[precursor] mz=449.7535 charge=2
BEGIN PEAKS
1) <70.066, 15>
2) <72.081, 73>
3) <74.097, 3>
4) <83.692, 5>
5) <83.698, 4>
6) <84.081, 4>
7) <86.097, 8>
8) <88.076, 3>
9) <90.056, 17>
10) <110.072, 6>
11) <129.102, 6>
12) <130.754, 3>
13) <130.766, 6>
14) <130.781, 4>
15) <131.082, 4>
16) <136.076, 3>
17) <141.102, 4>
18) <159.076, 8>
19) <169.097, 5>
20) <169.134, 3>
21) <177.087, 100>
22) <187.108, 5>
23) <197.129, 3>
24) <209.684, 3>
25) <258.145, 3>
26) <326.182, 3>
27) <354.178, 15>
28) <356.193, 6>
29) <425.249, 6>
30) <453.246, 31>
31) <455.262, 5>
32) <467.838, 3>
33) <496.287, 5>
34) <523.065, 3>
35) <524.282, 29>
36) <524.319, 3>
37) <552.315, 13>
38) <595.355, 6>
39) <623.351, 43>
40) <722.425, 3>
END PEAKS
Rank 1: VPAGGAVAVSA (prob. 98%)
Calculated monoisotopic mass: 897.4920 Da | Intensity explained: 75% | Cleavages seen: 6 of 10 | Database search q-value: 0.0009 | Precursor neutral mass: 897.492 Da | Stretches of unproven order: V1-P2, A3-A6
Labelled peaks:
70.066	immonium P
72.081	immonium V
90.056	y1
141.102	int. PA-CO
159.076	y2-H2O
169.097	int. PA
169.134	a2
177.087	y2
187.108	int. VS
197.129	b2
258.145	y3-H2O
354.178	int. PAGGA
425.249	a6
453.246	b6
524.319	a7
552.315	b7
595.355	a8
623.351	b8
722.425	b9

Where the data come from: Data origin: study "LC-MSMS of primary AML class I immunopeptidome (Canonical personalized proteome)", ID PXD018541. Species of origin: Homo sapiens. Recorded for this sample: material: leukemic blasts; clinical group: acute myeloid leukemia; extract: MHC class I peptides. Enzyme field: none; sample not digested. The peptides were measured on Q Exactive HF.